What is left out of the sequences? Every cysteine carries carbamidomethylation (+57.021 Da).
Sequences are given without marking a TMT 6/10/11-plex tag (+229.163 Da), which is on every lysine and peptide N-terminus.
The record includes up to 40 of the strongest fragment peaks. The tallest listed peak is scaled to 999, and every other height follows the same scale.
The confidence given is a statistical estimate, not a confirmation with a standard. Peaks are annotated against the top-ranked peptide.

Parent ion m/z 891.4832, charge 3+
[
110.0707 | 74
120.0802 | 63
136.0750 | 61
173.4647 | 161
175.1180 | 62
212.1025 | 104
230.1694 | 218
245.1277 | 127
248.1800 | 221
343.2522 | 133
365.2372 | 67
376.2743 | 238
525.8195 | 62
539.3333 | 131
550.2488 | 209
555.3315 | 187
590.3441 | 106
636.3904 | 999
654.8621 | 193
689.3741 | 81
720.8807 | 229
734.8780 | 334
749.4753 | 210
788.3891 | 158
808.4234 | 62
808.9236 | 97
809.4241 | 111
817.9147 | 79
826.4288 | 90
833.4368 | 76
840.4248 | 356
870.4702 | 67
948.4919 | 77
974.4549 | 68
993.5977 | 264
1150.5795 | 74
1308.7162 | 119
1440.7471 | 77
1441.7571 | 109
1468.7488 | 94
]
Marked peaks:
- 376.2743: y1
- 539.3333: y2
- 636.3904: y3
- 749.4753: y4
- 993.5977: y6
- 525.8195: b5^2
- 590.3441: b6^2
- 1308.7162: b7
- 654.8621: b7^2
- 1468.7488: b8
- 734.8780: b8^2
- 840.4248: b10^2
- 1440.7471: a8
- 212.1025: internal PN
- 245.1277: internal PF
- 120.0802: F immonium
- 136.0750: Y immonium
- 230.1694: cleaved tag
- 1441.7571: a8 13C
Proposed sequence: KTAYQEECPNPFLPYK - 0.99
Modified residues: only the fixed ones
Chemical formula: C115[13C]12H193N24[15N]3O33S
Theoretical neutral mass: 2671.4288 Da
Share of listed intensity explained: 62%
Bond coverage: 9 of 15
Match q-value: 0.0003
Protein: Putative ribosomal protein (CTHT_0054420, G0SBQ6)
Protein positions: 75-90

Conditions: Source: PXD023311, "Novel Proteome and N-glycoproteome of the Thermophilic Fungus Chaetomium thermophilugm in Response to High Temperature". Material from Thermochaetoides thermophila was analysed. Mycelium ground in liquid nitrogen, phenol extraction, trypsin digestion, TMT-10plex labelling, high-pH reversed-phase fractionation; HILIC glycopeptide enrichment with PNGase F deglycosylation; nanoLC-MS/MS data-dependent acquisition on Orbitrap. The digest was prepared with trypsin. The measurements used Q Exactive Plus as the mass spectrometer and HCD for fragmentation.